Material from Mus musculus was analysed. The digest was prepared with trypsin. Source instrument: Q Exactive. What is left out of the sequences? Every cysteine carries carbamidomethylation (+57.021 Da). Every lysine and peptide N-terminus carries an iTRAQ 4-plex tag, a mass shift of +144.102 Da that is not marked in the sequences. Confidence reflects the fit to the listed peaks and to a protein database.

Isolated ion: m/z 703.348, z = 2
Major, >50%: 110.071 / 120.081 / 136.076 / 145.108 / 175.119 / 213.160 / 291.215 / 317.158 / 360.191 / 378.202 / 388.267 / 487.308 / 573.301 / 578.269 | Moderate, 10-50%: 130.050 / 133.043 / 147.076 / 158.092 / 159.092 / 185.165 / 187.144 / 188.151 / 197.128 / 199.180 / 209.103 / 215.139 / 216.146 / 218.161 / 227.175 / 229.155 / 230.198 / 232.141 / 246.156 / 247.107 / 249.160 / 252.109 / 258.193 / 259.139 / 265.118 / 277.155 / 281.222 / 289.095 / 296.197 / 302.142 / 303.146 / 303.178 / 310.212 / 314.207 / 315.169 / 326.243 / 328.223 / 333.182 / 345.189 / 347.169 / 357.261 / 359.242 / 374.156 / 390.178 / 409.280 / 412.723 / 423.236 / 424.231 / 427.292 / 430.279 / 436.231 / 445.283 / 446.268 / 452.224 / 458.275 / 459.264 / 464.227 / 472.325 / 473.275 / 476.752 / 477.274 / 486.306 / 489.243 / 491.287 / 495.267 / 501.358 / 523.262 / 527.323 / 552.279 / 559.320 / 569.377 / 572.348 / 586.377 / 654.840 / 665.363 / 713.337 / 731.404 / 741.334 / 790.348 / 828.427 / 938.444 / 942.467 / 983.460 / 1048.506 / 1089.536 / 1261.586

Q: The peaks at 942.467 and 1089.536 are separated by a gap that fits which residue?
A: The gap amounts to 147.069; the matching residue is phenylalanine (F) at residue mass 147.068.

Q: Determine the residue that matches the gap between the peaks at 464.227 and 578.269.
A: A gap of 114.042 fits asparagine (N), residue mass 114.043.

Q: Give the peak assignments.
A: 175.119 -> y1+; 423.236 -> y3+; 552.279 -> y4+; 665.363 -> y5+; 333.182 -> y5++; 828.427 -> y6+; 942.467 -> y7+; 1089.536 -> y8+; 317.158 -> b2+; 464.227 -> b3+; 578.269 -> b4+; 741.334 -> b5+; 983.460 -> b7+; 158.092 -> y1-NH3+; 259.139 -> y2-NH3+; 436.231 -> a3+; 713.337 -> a5+; 120.081 -> immonium F; 136.076 -> immonium Y; 145.108 -> intact tag

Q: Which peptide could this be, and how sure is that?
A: GN[+0.9840]FNYIEFTR
Match probability: 98%

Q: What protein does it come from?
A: Myosin regulatory light chain 12B (Myl12b, Q3THE2), residues 152 to 161; the same sequence is also encoded elsewhere (other genes: 3).

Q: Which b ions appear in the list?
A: b2, b3, b4, b5 and b7.

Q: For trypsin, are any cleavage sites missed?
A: No site was missed.

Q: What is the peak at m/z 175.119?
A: m/z 175.119 = y1+; the last residue (R), charge 1+.